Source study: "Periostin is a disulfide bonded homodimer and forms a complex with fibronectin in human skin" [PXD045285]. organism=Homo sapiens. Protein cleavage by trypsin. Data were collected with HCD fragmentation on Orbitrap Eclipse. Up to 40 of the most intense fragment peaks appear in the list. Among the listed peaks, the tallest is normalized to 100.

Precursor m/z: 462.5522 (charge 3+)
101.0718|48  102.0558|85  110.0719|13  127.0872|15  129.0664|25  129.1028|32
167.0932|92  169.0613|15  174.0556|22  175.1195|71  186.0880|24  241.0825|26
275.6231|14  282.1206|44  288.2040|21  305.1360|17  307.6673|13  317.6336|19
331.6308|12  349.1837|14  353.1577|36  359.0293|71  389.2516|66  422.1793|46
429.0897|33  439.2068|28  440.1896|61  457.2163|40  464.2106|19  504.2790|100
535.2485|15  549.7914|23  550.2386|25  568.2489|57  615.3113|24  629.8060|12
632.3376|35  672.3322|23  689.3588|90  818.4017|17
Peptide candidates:
1. H(+57.02)SASQEGQDTIR: 40%
2. (+57.02)-HSASQEGQDTIR: 35%
Neutral mass: 1384.635 Da
Interpreted peaks (first sequence): imm. Q (101.0718); imm. E (102.0558); imm. H (110.0719); a1 (167.0932); y1 (175.1195); int(GQ) (186.0880); b5-H2O²⁺ (275.6231); b2 (282.1206); y2 (288.2040); y5-H2O²⁺ (307.6673); b3 (353.1577); y3 (389.2516); b4-H2O (422.1793); b4 (440.1896); y4 (504.2790); b5-H2O (550.2386); b5 (568.2489); y5-NH3 (615.3113); y5 (632.3376); y6-NH3 (672.3322); y6 (689.3588); y7 (818.4017)